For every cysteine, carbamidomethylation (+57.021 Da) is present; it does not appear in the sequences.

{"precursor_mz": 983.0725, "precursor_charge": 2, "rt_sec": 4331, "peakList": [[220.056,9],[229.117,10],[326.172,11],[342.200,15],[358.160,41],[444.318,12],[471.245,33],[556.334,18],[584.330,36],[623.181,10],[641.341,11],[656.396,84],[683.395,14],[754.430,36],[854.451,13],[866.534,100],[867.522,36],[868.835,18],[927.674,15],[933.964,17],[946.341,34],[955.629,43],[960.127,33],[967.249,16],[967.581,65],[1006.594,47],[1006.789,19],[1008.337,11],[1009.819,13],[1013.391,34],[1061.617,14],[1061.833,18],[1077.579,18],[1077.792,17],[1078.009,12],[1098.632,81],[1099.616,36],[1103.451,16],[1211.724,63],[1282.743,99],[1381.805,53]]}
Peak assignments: 444.318 (y4), 656.396 (y6 +PD), 866.534 (y8 +PI), 967.581 (y9 +T), 1098.632 (y10 +M), 1211.724 (y11 +L), 1282.743 (y12 +A), 1381.805 (y13 +V), 358.160 (b3 +LED), 471.245 (b4 +L), 584.330 (b5 +L), 683.395 (b6 +V), 754.430 (b7 +A), 867.522 (b8 +L), 1099.616 (b10 +MT), 556.334 (a5), 229.117 (DL internal), 326.172 (IPD internal), 342.200 (DLL internal)
Putative peptide: LEDLLVALMTPIPDLLAK, 99%
Modifications: none
Calculated mass: 1964.1268 Da
Share of listed intensity explained: 66%
Backbone bonds with an ion: 10 of 17
Precursor neutral mass: 1964.130 Da
Residues the ladder does not order: L1-D3, P11-I12, P13-D14, L15-K18

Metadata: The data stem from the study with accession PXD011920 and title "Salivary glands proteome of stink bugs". Comparative proteomics of salivary glands from two phytophagous stink bugs, the invasive brown marmorated stink bug and the native southern green stink bug, to characterise salivary proteins potentially involved in plant-insect interactions. Salivary glands were dissected from mature females of each species and analysed by LC-MS/MS. The sample: material: salivary glands (mature females); extract: soluble protein, trypsin digest. Cleavage enzyme: trypsin. MS instrument: Q Exactive Plus.